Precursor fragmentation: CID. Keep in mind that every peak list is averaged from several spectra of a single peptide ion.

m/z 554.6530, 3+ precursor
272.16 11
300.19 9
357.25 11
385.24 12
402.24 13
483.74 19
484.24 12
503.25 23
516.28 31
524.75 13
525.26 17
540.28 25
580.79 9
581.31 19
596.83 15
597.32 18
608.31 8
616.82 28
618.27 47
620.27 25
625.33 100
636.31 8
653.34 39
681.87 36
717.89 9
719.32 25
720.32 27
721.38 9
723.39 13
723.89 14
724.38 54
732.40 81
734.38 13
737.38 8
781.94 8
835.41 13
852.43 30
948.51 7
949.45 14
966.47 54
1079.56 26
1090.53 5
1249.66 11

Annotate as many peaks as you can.
402.24 = y3, 516.28 = y4, 653.34 = y5, 724.38 = y6, 852.43 = y7, 966.47 = y8, 483.74 = y8 2+, 1079.56 = y9, 540.28 = y9 2+, 596.83 = y10 2+, 1249.66 = y11, 625.33 = y11 2+, 681.87 = y12 2+, 732.40 = y13 2+, 781.94 = y14 2+, 300.19 = b3, 636.31 = y5-NH3, 835.41 = y7-NH3, 949.45 = y8-NH3, 616.82 = y11-NH3 2+, 723.39 = y13-H2O 2+, 723.89 = y13-NH3 2+, 272.16 = internal TLG, 385.24 = internal TLGL, 484.24 = y8 2+ M+1, 597.32 = y10 2+ M+1

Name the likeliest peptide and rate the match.
* VVTLGLLNQAHNLNR, probability 0.99

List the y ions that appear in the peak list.
y3, y4, y5, y6, y7, y8, y9, y10, y11, y12, y13 and y14.

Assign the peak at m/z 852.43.
Peak at m/z 852.43, assigned y7: the last 7 residues (QAHNLNR), charge 1+.